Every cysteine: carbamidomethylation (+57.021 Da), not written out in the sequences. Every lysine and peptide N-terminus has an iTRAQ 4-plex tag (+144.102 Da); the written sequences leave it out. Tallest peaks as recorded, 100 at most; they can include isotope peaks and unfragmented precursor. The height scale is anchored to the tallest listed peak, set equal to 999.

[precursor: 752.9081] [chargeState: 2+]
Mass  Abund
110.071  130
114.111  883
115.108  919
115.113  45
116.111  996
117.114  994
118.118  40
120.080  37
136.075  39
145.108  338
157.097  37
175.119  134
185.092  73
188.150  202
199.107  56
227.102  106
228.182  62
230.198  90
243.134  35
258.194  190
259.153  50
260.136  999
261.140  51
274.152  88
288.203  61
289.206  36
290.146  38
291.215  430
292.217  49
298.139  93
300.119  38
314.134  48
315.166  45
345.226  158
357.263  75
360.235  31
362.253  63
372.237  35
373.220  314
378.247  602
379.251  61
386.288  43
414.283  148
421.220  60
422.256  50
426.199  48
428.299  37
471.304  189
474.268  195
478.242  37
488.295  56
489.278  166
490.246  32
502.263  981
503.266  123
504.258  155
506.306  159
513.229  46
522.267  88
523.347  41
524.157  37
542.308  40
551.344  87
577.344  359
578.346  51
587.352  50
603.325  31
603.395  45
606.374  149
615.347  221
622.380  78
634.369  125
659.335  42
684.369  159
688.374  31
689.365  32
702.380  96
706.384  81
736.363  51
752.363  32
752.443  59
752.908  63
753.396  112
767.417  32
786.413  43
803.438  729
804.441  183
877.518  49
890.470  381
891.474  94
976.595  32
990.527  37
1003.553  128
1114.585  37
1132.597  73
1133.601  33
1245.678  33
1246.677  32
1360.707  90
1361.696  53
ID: DIELSPEAQSK
Match confidence: almost certain
Mods: only the fixed ones
Theoretical neutral mass: 1503.8024 Da
Precursor error: -0.5 ppm
Backbone bonds with an ion: 10 of 10
Protein match: Monofunctional C1-tetrahydrofolate synthase, mitochondrial (Mthfd1l, Q3V3R1)
Residues: 880-890
Organism: Mus musculus
Order not fixed by the main ion series: none
What each peak is:
- tag reporter, 114.11
- tag reporter, 115.11
- tag reporter, 115.11
- tag reporter, 116.11
- tag reporter, 117.11
- tag reporter 13C, 118.12
- intact tag, 145.11
- SP-CO internal, 157.10
- SP internal, 185.09
- PE-CO internal, 199.11
- PE internal, 227.10
- IE internal, 243.13
- b1, 260.14
- b1 13C, 261.14
- y1, 291.22
- y1 13C, 292.22
- PEA internal, 298.14
- SPE internal, 314.13
- a2, 345.23
- y2-H2O, 360.24
- b2, 373.22
- y2, 378.25
- y2 13C, 379.25
- PEAQ internal, 426.20
- a3, 474.27
- y3-H2O, 488.30
- y3-NH3, 489.28
- b3, 502.26
- b3 13C, 503.27
- y3, 506.31
- PEAQS internal, 513.23
- y4, 577.34
- y4 13C, 578.35
- a4, 587.35
- b4, 615.35
- b5-H2O, 684.37
- y5-H2O, 688.37
- y5-NH3, 689.37
- b5, 702.38
- y5, 706.38
- p 2+, 752.91
- y6-NH3, 786.41
- y6, 803.44
- y6 13C, 804.44
- y7, 890.47
- y7 13C, 891.47
- y8, 1003.55
- y9-H2O, 1114.59
- y9, 1132.60
- y9 13C, 1133.60
- y10, 1245.68
- y10 13C, 1246.68

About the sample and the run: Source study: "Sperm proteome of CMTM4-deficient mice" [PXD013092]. Source species: Mus musculus. Experimental condition: material: sperm; itraq mix: Cmtm4 knockout and wild type. Cleaved with trypsin. The instrument was Q Exactive.